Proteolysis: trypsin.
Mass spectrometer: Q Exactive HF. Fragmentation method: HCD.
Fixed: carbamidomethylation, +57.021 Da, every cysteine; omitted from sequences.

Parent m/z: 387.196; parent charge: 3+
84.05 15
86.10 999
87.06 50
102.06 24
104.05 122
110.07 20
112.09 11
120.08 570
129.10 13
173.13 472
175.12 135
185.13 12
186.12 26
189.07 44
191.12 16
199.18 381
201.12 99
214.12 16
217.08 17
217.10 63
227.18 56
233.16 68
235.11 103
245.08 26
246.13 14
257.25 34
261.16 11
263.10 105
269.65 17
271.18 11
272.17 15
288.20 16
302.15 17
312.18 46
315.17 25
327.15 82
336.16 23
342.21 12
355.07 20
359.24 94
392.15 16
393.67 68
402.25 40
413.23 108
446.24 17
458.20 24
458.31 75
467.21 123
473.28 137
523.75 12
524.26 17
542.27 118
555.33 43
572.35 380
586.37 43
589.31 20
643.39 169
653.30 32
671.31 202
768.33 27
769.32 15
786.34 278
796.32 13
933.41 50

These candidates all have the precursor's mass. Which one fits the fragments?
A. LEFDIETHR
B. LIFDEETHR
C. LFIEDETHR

Selected: B, LIFDEETHR.

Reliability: 99%
Matched peaks: 175.12 y(1); 312.18 y(2); 413.23 y(3); 542.27 y(4); 671.31 y(5); 336.16 y(5)++; 786.34 y(6); 393.67 y(6)++; 933.41 y(7); 467.21 y(7)++; 523.75 y(8)++; 227.18 b(2); 524.26 y(4)-H2O; 653.30 y(5)-H2O; 327.15 y(5)-H2O++; 768.33 y(6)-H2O; 769.32 y(6)-NH3; 458.20 y(7)-H2O++; 199.18 a(2); 217.08 int(DE-CO); 233.16 int(IF-CO); 235.11 int(FD-CO); 245.08 int(DE); 261.16 int(IF); 263.10 int(FD); 392.15 int(FDE); 84.05 imm. E-H2O; 86.10 imm. L/I; 102.06 imm. E; 110.07 imm. H; 112.09 imm. R-NH3; 120.08 imm. F